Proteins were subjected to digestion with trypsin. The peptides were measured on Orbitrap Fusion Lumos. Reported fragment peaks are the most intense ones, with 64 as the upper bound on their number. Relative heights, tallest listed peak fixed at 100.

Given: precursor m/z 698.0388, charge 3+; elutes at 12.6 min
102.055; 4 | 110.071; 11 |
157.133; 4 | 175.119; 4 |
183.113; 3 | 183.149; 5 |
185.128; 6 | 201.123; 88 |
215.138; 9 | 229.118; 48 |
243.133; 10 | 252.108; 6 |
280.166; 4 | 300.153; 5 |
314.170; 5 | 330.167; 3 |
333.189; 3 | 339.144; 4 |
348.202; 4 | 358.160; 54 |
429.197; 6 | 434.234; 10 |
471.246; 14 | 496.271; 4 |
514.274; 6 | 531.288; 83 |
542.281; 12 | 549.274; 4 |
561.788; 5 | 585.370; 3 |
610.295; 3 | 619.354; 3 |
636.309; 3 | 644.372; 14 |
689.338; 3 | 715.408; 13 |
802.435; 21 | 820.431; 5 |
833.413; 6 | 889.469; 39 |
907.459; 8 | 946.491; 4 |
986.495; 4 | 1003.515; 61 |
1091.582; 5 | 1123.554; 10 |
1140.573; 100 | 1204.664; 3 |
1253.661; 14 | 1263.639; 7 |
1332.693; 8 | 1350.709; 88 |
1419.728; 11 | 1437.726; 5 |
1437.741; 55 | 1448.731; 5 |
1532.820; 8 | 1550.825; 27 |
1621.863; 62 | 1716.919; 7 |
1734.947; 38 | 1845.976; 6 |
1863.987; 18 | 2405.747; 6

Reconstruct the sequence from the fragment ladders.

Precursor m/z 698.0388, charge 3+, neutral mass 2091.095 Da.

Stepping through the y ions from the C-terminus, beginning from water plus a proton (19.018):
y1 175.119: +156.101 = R
y3 333.189: +158.070 = a gap that could be A + S, or G + T
y4 434.234: +101.045 = T
y5 531.288: +97.054 = P
y6 644.372: +113.084 = L/I
y7 715.408: +71.036 = A
y8 802.435: +87.027 = S
y9 889.469: +87.034 = S
y10 1003.515: +114.046 = N
y11 1140.573: +137.058 = H
y12 1253.661: +113.088 = L/I
y13 1350.709: +97.048 = P
y14 1437.741: +87.032 = S
y15 1550.825: +113.084 = L/I
y16 1621.863: +71.038 = A
y17 1734.947: +113.084 = L/I
y18 1863.987: +129.040 = E
MH+ minus the last y ion: 228.11 = a gap that could be D + L/I, or E + V

b ions, from the N-terminus, starting at a proton (1.007):
b2 229.118: +228.111 = a gap that could be D + L/I, or E + V, or M + P
b3 358.160: +129.042 = E
b4 471.246: +113.086 = L/I
b5 542.281: +71.035 = A
b ion 1448.731: +906.450 = residues not identified by this step

The steps fix [gap 228.111]ELALSPLHNSSALPT[gap 158.070]R, where a mass stands for residues that they leave open. L is written for L/I.

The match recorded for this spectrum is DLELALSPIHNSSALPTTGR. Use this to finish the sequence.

The gap of 228.111 is DL, calculated 228.111.
The gap of 158.070 is TG, calculated 158.069.
The whole peptide comes to 2091.096 Da, against 2091.095 measured.

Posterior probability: 98%
Interpreted peaks: immonium E (102.055); immonium H (110.071); internal-LA-CO (157.133); y_1 (175.119); internal-LA (185.128); a_2 (201.123); internal-LE-CO (215.138); b_2 (229.118); internal-LE (243.133); internal-HN (252.108); internal-PTT (300.153); internal-ELA (314.170); a_3 (330.167); y_3 (333.189); internal-PIH (348.202); b_3 (358.160); y_4 (434.234); b_4 (471.246); y_5 (531.288); b_5 (542.281); internal-PIHNS (549.274); y_11-H2O^2 (561.788); internal-PIHNSS (636.309); y_6 (644.372); y_7 (715.408); y_8 (802.435); y_9 (889.469); y_10-NH3 (986.495); y_10 (1003.515); y_11-NH3 (1123.554); y_11 (1140.573); y_12 (1253.661); y_13-H2O (1332.693); y_13 (1350.709); y_14-H2O (1419.728); y_14 (1437.741); b_14 (1448.731); y_15-H2O (1532.820); y_15 (1550.825); y_16 (1621.863); y_17 (1734.947); y_18-H2O (1845.976); y_18 (1863.987)